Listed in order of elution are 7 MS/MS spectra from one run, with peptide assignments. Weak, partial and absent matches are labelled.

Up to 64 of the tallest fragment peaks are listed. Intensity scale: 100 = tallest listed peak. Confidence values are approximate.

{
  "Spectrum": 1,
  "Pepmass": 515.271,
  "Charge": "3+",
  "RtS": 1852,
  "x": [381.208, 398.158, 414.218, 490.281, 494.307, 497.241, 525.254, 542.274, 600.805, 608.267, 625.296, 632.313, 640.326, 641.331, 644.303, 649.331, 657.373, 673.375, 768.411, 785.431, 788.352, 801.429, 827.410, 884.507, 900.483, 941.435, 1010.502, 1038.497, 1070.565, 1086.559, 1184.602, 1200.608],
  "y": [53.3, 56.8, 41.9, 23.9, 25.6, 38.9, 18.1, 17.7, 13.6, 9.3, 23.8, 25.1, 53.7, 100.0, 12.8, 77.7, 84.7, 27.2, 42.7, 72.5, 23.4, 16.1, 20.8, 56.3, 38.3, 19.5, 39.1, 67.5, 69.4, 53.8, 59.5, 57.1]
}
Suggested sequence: not identified

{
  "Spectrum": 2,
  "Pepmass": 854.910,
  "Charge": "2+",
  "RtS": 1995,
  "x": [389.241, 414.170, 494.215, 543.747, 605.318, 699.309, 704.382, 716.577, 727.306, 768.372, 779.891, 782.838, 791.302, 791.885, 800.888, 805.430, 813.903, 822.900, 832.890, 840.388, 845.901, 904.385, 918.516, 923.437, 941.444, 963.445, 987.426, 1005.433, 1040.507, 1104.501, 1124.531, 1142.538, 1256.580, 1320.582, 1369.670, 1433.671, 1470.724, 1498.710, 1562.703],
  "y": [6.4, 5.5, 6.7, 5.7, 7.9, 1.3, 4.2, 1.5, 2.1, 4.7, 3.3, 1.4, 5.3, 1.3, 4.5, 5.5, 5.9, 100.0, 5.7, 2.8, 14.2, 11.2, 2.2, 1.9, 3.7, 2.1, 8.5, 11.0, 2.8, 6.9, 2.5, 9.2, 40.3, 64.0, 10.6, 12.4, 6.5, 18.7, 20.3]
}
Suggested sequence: (+27.99)-RNDTM(+15.99)ELTVTDIEK
Match confidence: low, 60%
Other possibilities: RNDT(+27.99)M(+15.99)ELTVTDIEK, very low, 15%; something else, very low, 25%
Same sequence; the site is what is uncertain.
What each peak is under the best match:
389.241 y3
414.170 b3
494.215 b8-H2O++
543.747 b9-H2O++
605.318 y5
704.382 y6
727.306 b6-CH4SO
791.302 b6
805.430 y7
840.388 b7-CH4SO
845.901 prec-H2O++
904.385 b7
918.516 y8
987.426 b8-H2O
1005.433 b8
1040.507 b9-CH4SO
1104.501 b9
1256.580 b11-CH4SO
1320.582 b11
1369.670 b12-CH4SO
1433.671 b12
1498.710 b13-CH4SO
1562.703 b13

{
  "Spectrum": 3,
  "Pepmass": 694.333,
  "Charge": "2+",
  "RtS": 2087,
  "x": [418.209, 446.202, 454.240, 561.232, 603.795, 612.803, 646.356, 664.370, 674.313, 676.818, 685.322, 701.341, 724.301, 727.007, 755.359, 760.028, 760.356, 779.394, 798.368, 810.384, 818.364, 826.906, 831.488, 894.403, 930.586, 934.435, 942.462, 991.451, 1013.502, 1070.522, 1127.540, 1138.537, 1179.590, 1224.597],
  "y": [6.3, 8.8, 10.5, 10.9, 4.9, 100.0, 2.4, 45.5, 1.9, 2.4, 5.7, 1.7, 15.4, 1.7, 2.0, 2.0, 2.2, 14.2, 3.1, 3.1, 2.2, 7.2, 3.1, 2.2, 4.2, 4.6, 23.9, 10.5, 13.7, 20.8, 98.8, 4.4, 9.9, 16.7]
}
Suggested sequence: no peptide assigned

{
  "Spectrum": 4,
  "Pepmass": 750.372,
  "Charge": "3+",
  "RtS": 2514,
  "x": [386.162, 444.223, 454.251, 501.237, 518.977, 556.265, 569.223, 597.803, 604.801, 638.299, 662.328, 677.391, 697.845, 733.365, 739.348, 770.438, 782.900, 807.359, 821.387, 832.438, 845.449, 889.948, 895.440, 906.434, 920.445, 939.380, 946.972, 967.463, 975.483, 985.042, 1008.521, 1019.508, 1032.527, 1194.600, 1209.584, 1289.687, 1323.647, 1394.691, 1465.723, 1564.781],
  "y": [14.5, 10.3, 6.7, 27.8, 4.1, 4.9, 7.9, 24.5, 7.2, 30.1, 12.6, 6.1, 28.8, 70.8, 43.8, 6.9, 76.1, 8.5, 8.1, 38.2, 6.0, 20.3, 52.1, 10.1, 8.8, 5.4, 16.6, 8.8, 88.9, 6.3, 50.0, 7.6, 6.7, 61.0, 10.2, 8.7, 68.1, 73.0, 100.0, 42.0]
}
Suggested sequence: DALGNDVVAAEWLK(+27.99)THGPGDR
Match confidence: fairly high, 85%
Other possibilities: something else, very low, 15%
What each peak is:
444.223 y4
501.237 y5
569.223 b6-NH3
597.803 y10++
638.299 y6
662.328 y11++
697.845 y12++
733.365 y13++
739.348 y7
782.900 y14++
832.438 y15++
889.948 y16++
895.440 y8
946.972 y17++
975.483 y18++
1008.521 y9
1194.600 y10
1323.647 y11
1394.691 y12
1465.723 y13
1564.781 y14

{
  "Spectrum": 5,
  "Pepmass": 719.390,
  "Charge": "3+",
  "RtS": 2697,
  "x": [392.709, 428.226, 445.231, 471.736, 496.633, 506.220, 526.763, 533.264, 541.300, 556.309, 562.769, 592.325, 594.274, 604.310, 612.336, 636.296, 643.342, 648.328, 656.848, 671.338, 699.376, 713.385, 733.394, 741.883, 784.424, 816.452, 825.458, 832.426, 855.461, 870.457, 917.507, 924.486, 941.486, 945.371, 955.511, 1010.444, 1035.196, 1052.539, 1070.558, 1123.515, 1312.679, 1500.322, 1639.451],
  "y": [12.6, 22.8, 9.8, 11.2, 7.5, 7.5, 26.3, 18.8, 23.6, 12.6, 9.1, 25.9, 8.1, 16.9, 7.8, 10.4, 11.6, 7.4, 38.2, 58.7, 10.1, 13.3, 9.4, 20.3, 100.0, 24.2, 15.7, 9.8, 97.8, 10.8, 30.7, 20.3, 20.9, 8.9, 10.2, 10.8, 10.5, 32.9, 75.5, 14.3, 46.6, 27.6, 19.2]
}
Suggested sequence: (+57.02)-KQLEDIASQLELGEIQLAT
Match confidence: low, 50%
Other possibilities: K(+57.02)QLEDIASQLELGEIQLAT, very low, 20%; something else, very low, 30%
Same sequence; the site is what is uncertain.
What each peak is under the best match:
392.709 b6++
428.226 b7++
526.763 b9-H2O++
556.309 b4
592.325 b10++
643.342 a5
648.328 b11-NH3++
656.848 b11++
671.338 b5
713.385 b12++
733.394 b13-NH3++
741.883 b13++
784.424 b6
855.461 b7
924.486 b8-H2O
955.511 y9-H2O
1052.539 b9-H2O
1070.558 b9
1312.679 b11

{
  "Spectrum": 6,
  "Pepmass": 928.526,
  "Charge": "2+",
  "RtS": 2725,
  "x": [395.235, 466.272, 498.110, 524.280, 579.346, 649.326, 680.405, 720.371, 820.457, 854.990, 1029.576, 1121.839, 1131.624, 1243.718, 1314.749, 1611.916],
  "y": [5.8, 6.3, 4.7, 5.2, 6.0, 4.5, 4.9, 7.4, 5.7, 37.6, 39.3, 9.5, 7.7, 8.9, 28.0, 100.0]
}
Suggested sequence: FPPTVALTPIVANW(+31.99)IGK
Match confidence: very low, 35%
Other possibilities: something else, medium, 65%
What each peak is:
720.371 y6
854.990 y16++
1029.576 y9
1243.718 y11
1314.749 y12
1611.916 y15

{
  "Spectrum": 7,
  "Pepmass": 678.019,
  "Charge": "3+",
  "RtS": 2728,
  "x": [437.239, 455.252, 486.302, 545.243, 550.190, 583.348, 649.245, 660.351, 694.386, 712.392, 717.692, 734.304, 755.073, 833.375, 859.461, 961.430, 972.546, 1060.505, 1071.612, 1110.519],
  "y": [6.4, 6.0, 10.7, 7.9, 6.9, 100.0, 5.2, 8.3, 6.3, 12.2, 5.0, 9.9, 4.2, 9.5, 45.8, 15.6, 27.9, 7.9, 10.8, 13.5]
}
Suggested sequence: ALDSEW(+31.99)VQVIFEPPEIK
Match confidence: medium, 80%
Other possibilities: something else, very low, 20%
What each peak is:
437.239 internal PPEI
583.348 y5
694.386 y6-H2O
712.392 y6
734.304 b6
833.375 b7
859.461 y7
961.430 b8
972.546 y8
1060.505 b9
1071.612 y9

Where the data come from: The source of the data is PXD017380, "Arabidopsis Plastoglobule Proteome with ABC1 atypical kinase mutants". Source species: Arabidopsis thaliana. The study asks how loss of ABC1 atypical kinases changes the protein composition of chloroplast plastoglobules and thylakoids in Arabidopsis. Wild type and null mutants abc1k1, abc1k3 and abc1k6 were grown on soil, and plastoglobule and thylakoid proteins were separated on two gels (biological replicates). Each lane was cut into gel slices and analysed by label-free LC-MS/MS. Conditions of this sample: strain: Col-0; time: 2.5 weeks growth; medium: soil, 16 hour photoperiod. Protease for the digest: trypsin. The instrument in this experiment was Q Exactive.